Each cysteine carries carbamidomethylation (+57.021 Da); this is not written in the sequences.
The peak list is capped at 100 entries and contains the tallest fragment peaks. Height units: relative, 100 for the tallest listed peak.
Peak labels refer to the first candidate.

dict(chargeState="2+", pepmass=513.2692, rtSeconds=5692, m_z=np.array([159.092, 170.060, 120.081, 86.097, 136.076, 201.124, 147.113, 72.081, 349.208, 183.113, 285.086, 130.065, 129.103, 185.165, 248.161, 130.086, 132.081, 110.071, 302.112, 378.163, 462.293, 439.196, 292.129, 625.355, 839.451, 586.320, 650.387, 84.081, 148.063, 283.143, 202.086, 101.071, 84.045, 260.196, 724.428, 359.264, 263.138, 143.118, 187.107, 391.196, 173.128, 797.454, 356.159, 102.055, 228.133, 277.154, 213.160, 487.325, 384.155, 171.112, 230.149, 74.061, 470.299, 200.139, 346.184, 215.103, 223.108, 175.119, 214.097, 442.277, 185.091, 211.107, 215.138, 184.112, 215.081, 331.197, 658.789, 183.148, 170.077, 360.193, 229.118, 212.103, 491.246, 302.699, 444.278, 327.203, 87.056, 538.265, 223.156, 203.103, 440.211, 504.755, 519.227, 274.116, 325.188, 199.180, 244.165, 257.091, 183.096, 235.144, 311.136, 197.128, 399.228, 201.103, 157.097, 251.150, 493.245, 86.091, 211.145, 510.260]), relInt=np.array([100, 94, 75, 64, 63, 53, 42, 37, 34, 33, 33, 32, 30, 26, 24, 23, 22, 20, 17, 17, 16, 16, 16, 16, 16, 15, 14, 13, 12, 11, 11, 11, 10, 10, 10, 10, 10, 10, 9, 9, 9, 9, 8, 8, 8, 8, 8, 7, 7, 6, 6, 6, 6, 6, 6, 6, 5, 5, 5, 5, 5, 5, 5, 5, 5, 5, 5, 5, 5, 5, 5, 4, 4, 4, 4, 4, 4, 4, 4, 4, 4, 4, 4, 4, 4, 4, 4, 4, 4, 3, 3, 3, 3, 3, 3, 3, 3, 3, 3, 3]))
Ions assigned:
72.081  imm. V
74.061  imm. T
84.081  imm. K-NH3
86.097  imm. L/I
129.103  y1-H2O
130.086  y1-NH3
136.076  imm. Y
147.113  y1
159.092  imm. W
230.149  y2-H2O
248.161  y2
274.116  a2
302.112  b2
331.197  y3-H2O
349.208  y3
378.163  int. DVY
444.278  y4-H2O
462.293  y4
504.755  precursor-NH3^2+
625.355  y5
724.428  y6
839.451  y7
Interpretation: WDVYLTTK, 99%
Molecular formula: C49H72N10O14; Calculated monoisotopic mass: 1024.5229 Da; Precursor error: +0.9 ppm; Share of listed intensity explained: 40%; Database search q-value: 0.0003; Protein match: Transmembrane 9 superfamily member (CELE_ZK858.6, B3WFW5); Protein positions: 281-288; Order taken from the database: none

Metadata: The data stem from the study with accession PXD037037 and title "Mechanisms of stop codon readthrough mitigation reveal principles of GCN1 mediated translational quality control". Organisms in this study: Caenorhabditis elegans and Homo sapiens. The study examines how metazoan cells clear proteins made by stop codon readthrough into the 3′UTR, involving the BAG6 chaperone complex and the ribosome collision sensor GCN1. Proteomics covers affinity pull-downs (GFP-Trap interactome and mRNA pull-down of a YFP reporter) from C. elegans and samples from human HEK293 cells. The proteins had been digested by trypsin. For these measurements the instrument was Q Exactive HF and fragmentation was done by HCD.